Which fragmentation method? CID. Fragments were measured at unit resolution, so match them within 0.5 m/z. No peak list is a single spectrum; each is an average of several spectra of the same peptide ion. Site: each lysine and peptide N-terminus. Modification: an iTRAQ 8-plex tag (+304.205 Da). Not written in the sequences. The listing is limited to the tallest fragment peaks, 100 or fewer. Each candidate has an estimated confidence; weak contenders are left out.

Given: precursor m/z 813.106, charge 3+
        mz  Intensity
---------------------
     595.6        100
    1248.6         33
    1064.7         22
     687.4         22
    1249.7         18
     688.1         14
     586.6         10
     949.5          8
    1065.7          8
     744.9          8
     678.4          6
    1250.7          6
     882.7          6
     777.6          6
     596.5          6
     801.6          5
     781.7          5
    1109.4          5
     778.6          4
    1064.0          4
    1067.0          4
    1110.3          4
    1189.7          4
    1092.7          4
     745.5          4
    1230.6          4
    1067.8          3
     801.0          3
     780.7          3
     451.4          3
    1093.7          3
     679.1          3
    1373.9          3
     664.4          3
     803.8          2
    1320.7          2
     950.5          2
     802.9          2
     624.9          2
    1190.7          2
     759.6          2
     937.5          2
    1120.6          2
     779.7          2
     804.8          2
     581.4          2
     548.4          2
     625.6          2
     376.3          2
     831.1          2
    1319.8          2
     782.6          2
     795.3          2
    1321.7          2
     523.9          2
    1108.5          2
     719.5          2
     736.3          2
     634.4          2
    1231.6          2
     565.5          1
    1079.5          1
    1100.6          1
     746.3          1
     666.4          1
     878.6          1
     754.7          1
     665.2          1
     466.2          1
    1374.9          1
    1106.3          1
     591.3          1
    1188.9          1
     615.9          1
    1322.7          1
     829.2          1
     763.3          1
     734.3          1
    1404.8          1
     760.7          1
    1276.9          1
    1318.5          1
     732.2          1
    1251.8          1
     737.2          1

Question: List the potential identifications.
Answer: SAQSVTADPSPPITDTNK (99%)

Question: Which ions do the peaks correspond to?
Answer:
| m/z | ion |
|---|---|
| 595.6 | y_8^2 |
| 1248.6 | b_10 |
| 1064.7 | b_8 |
| 687.4 | y_10^2 |
| 1249.7 | b_10 iso1 |
| 586.6 | y_8-H2O^2 |
| 949.5 | b_7 |
| 1065.7 | b_8 iso1 |
| 744.9 | y_11^2 |
| 678.4 | b_4 |
| 882.7 | y_5 |
| 777.6 | b_5 |
| 781.7 | y_4 |
| 1189.7 | y_8 |
| 1092.7 | y_7 |
| 1230.6 | b_10-H2O |
| 780.7 | y_12^2 |
| 451.4 | y_1 |
| 1093.7 | y_7 iso1 |
| 1373.9 | y_10 |
| 950.5 | b_7 iso1 |
| 624.9 | b_10^2 |
| 1190.7 | y_8 iso1 |
| 759.6 | b_5-H2O |
| 782.6 | y_4 iso1 |
| 1231.6 | b_10-H2O iso1 |
| 1374.9 | y_10 iso1 |
| 760.7 | b_5-H2O iso1 |